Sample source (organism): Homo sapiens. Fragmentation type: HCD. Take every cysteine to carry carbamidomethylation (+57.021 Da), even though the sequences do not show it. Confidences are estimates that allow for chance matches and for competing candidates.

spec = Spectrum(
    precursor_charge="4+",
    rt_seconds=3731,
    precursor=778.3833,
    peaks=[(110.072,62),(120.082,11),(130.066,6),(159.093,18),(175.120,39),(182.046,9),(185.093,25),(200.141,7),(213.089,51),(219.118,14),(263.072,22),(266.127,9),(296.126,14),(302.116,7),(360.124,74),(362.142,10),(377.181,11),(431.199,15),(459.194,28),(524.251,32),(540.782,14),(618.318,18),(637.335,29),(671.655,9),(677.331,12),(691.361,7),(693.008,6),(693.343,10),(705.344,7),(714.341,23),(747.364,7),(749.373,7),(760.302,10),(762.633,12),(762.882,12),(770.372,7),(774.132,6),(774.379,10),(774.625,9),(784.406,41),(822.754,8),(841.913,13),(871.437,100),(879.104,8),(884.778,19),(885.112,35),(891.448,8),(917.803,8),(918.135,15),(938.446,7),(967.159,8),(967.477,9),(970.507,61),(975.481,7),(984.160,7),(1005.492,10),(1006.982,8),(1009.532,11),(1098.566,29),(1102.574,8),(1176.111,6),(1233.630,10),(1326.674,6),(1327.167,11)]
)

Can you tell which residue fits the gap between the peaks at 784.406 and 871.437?
Between the peaks lies a gap of 87.031, matching serine (S), for which the residue mass is 87.032.

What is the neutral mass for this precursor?
(m/z − 1.00728) × 4 = 3109.504 Da.

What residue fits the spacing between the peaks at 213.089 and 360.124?
The separation is 147.035, consistent with methionine (M) with oxidation at residue mass 147.035.

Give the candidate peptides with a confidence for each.
1. PDM[Oxidation]VWDFWSLRPESLHQVSFLFSDR - near certain, 99%

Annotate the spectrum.
110.072 -> Imm-H | 120.082 -> Imm-F | 159.093 -> Imm-W | 175.120 -> y1+ | 185.093 -> a2+ | 213.089 -> b2+ | 263.072 -> DM[Oxidation] internal | 266.127 -> HQ internal | 296.126 -> b3-CH4SO+ | 302.116 -> WD internal | 360.124 -> b3+ | 362.142 -> DM[Oxidation]V internal | 377.181 -> y3+ | 431.199 -> a4+ | 459.194 -> b4+ | 524.251 -> y4+ | 540.782 -> y9-H2O++ | 618.318 -> y10++ | 637.335 -> y5+ | 671.655 -> b16+++ | 714.341 -> b17+++ | 747.364 -> b18+++ | 760.302 -> b6+ | 774.132 -> precursor-NH3++++ | 774.379 -> y13-NH3++ | 784.406 -> y6+ | 822.754 -> y20+++ | 871.437 -> y7+ | 884.778 -> y21+++ | 885.112 -> y21+++ iso1 | 917.803 -> y22+++ | 918.135 -> y22+++ iso1 | 938.446 -> b15++ | 970.507 -> y8+ | 1006.982 -> b16++ | 1009.532 -> y17++ | 1098.566 -> y9+ | 1102.574 -> y18++ | 1176.111 -> y19++ | 1233.630 -> y20++ | 1326.674 -> y21++ | 1327.167 -> y21++ iso1

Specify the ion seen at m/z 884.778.
Peak at m/z 884.778, assigned y21+++: the last 21 residues (WDFWSLRPESLHQVSFLFSDR), charge 3+.